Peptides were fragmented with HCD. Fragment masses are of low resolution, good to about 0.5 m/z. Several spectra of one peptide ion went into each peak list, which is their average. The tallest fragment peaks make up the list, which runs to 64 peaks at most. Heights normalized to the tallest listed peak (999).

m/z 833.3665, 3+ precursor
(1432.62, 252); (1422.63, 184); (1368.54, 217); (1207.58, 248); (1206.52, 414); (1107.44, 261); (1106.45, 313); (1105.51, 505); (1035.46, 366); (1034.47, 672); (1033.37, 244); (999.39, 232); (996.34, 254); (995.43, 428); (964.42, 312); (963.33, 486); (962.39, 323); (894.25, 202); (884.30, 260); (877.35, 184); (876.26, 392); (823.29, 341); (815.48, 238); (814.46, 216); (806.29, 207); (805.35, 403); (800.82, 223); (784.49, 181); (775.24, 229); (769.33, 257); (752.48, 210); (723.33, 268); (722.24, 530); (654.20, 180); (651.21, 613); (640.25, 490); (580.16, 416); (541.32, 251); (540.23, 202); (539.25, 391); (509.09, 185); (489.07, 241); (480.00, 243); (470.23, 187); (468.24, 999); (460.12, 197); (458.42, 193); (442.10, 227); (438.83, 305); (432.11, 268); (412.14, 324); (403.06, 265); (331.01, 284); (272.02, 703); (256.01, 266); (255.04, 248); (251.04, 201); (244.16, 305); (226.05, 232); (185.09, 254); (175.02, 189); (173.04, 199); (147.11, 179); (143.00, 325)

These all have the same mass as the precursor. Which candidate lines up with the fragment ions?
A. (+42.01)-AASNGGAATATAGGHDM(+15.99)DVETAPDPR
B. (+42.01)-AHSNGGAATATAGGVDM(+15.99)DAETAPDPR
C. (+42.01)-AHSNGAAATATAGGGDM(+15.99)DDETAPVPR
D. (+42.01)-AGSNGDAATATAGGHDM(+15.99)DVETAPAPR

C
Match counts for b and y ions: 7 for A, 7 for B, 20 for C and 4 for D.

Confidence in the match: high, 99%
Peak assignments: {"y4": 468.24, "y2": 272.02, "b7": 651.21, "b8": 722.24, "y6": 640.25, "b11 or y21²⁺": 995.43, "b6": 580.16, "y5": 539.25, "b9": 823.29, "b9²⁺": 412.14, "b8 isotope": 723.33, "y8": 884.30, "y7": 769.33, "y14": 1432.62, "y2-NH3 or b5²⁺": 255.04, "y9": 999.39, "y15²⁺": 752.48, "b10": 894.25, "b2": 251.04, "y1": 175.02, "b5": 509.09}